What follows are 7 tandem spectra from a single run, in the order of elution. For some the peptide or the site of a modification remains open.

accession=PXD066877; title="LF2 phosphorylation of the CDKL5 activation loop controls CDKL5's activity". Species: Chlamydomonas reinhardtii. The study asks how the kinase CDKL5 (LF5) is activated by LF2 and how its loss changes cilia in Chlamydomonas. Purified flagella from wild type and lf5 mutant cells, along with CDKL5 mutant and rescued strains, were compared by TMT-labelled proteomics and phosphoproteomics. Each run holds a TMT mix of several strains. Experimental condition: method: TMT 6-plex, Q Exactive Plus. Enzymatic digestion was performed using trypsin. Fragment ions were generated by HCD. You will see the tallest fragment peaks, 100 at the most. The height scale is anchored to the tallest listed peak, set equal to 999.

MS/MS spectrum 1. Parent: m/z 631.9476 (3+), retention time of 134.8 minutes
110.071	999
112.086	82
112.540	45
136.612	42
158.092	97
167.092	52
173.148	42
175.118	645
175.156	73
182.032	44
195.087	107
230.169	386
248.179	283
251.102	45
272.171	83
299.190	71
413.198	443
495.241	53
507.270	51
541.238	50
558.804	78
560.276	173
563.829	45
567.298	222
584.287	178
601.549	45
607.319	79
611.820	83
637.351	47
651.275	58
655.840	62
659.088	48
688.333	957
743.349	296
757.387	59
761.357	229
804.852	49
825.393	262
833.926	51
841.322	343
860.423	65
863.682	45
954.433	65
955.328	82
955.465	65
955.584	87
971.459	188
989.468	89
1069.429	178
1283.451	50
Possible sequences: {"[+229.1629]-S[+79.9663]GAGSGDVEHGAGAAADR": "moderate", "[+229.1629]-SGAGS[+79.9663]GDVEHGAGAAADR": "very low"}
Protein match: Uncharacterized protein (CHLRE_02g095086v5, A0A2K3E1K4)
Measured neutral mass: 1892.821 Da
What each peak is, taking the likeliest candidate: y1+ (175.118) | y6+ (560.276) | y8+ (688.333) | y9+ (825.393) | y9++ (413.198) | y10+ (954.433) | b7+ (841.322) | b9+ (1069.429) | y1-NH3+ (158.092) | b7-H3PO4+ (743.349) | b9-H3PO4+ (971.459) | int(HG-CO) (167.092) | int(HG) (195.087) | Imm-H (110.071) | Imm-R-NH3 (112.086) | cleaved tag (230.169)

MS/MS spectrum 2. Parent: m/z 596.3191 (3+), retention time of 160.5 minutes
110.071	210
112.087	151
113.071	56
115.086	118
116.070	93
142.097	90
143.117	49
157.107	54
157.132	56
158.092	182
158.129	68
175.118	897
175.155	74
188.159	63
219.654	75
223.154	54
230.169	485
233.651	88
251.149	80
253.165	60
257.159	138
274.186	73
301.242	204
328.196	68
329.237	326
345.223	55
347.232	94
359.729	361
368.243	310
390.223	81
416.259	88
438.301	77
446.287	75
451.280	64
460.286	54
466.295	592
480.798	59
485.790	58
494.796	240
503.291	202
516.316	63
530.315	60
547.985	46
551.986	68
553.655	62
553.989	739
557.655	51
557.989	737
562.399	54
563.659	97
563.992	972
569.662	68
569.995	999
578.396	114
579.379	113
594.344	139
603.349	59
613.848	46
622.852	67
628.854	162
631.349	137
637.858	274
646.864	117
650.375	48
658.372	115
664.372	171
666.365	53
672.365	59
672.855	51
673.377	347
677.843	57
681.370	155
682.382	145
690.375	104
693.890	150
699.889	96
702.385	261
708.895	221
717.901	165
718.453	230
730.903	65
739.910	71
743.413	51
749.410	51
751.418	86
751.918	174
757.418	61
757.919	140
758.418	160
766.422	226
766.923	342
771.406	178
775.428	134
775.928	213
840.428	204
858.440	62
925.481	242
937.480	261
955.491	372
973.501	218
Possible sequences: unknown
Measured neutral mass: 1785.935 Da

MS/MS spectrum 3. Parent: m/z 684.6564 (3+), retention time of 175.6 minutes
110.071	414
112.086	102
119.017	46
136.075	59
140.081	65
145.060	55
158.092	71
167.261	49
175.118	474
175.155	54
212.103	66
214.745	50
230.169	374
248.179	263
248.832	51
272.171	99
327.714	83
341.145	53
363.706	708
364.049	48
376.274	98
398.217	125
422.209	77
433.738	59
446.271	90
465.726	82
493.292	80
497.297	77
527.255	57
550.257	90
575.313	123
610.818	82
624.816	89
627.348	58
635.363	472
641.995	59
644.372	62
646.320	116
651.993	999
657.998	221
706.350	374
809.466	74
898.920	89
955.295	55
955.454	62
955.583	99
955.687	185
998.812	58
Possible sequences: {"[+229.1629]-QRPDS[+79.9663]ASASHMEASLR": "very high"}
Mods: a TMT 6/10/11-plex tag on the N-terminus and phosphorylation on S5
Theoretical neutral mass: 2050.9458 Da
Cleavages seen: 7 of 15
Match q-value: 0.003
Protein match: Uncharacterized protein (CHLRE_03g144544v5, A0A2K3DV43)
Measured neutral mass: 2050.947 Da
Stretches of unproven order: Q1-D4, S5-A8, A13-L15
What each peak is: y1+ (175.118) | y4+ (446.271) | y5+ (575.313) | y6+ (706.350) | y7++ (422.209) | y8++ (465.726) | b4++ (363.706) | y1-NH3+ (158.092) | b2-NH3+ (497.297) | b5-H3PO4++ (398.217) | b6-H3PO4++ (433.738) | b10-H3PO4++ (624.816) | parent-H3PO4+++ (651.993) | Imm-H (110.071) | Imm-R-NH3 (112.086) | cleaved tag (230.169)

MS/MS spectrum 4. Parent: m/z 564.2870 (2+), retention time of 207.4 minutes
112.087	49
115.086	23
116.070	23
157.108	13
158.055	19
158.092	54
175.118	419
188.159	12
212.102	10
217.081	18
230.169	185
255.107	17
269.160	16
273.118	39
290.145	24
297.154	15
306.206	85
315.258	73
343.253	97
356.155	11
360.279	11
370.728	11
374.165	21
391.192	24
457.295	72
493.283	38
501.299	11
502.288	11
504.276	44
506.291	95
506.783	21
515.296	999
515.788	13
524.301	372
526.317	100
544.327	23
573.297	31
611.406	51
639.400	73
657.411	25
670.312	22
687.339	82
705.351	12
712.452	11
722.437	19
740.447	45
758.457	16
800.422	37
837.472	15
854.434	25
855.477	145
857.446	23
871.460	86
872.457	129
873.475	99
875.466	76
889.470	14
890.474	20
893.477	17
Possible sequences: {"[+229.1629]-INS[+79.9663]LTDR": "high"}
Mods: a TMT 6/10/11-plex tag on the N-terminus and phosphorylation on S3
Theoretical neutral mass: 1126.5586 Da
Cleavages seen: 6 of 6
Protein match: Carbonic anhydrase (Cah6, Q6S7R9)
Measured neutral mass: 1126.559 Da
Stretches of unproven order: none
What each peak is: y1+ (175.118) | y2+ (290.145) | y3+ (391.192) | y4+ (504.276) | b1+ (343.253) | b2+ (457.295) | y1-H2O+ (157.108) | y1-NH3+ (158.092) | y2-NH3+ (273.118) | y3-NH3+ (374.165) | y5-H3PO4+ (573.297) | y6-H3PO4+ (687.339) | b3-H3PO4+ (526.317) | b4-H3PO4+ (639.400) | b5-H3PO4+ (740.447) | b6-H3PO4+ (855.477) | a1+ (315.258) | parent-H3PO4++ (515.296) | int(TD) (217.081) | Imm-R-NH3 (112.087) | cleaved tag (230.169)

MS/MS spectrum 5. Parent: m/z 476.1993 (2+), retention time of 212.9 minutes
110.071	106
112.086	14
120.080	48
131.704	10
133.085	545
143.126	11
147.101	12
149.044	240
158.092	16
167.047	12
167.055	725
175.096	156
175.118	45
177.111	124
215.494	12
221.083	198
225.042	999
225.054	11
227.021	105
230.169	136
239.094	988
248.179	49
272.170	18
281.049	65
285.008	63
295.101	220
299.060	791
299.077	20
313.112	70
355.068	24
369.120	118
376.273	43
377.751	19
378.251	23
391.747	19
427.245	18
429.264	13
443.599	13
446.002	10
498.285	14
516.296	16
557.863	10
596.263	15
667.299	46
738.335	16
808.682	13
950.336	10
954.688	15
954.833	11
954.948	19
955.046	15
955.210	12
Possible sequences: no confident match
Measured neutral mass: 950.384 Da

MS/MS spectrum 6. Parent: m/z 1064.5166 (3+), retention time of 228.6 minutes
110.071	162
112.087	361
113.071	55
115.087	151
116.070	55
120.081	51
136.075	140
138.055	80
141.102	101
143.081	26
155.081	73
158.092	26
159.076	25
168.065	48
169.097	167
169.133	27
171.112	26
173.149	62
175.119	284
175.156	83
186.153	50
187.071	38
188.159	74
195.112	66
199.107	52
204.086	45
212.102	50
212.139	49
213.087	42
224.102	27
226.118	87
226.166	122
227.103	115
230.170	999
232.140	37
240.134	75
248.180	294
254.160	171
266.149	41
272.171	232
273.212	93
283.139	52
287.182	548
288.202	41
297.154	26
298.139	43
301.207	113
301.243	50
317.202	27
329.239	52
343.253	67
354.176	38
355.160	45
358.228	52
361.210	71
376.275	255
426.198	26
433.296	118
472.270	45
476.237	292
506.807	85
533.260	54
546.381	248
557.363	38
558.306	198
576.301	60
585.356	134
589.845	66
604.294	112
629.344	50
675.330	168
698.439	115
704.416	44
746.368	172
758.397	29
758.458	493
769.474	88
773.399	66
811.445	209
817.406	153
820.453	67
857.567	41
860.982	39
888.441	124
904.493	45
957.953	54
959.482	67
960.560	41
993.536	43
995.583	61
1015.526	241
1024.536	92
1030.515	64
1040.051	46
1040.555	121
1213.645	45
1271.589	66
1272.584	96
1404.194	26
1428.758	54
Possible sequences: {"[+229.1629]-AGGGLLASRPS[+79.9663]GSIADVSVGDGGAGTGGGGGDPR": "moderate", "[+229.1629]-AGGGLLASRPSGS[+79.9663]IADVSVGDGGAGTGGGGGDPR": "very low"}
Protein match: EF-hand domain-containing protein (CHLRE_16g652400v5, A0A2K3CSY2)
Measured neutral mass: 3190.528 Da
What each peak is, taking the likeliest candidate: y1+ (175.119) | y2+ (272.171) | b1+ (301.207) | b2+ (358.228) | b4+ (472.270) | b5+ (585.356) | b6+ (698.439) | b7+ (769.474) | b9++ (506.807) | y1-NH3+ (158.092) | y2-H2O+ (254.160) | b9-NH3+ (995.583) | b11-H3PO4++ (589.845) | b14-H2O++ (758.397) | b16-H3PO4++ (811.445) | b17-H3PO4++ (860.982) | b18-H3PO4++ (904.493) | b21-H3PO4++ (1040.051) | a1+ (273.212) | a5+ (557.363) | Imm-R-NH3 (112.087) | cleaved tag (230.170)

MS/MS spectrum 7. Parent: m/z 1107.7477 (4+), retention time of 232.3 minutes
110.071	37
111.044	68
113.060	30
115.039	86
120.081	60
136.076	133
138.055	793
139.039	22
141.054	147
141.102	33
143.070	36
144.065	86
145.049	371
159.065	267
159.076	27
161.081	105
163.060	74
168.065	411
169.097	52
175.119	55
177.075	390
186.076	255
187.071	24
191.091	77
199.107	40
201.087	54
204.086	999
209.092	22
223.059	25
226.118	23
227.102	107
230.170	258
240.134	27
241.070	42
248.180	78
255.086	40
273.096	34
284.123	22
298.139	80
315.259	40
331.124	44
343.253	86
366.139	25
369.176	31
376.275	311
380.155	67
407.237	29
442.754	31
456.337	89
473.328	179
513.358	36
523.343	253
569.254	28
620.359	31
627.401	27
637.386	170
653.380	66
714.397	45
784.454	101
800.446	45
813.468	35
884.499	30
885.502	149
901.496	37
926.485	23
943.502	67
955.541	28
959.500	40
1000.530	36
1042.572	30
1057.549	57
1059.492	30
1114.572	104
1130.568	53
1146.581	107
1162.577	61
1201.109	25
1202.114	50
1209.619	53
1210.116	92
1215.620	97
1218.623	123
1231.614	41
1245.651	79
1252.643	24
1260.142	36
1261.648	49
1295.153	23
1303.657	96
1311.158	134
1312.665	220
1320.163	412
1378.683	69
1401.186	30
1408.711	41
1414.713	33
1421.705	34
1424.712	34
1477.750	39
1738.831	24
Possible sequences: no confident match
Measured neutral mass: 4426.962 Da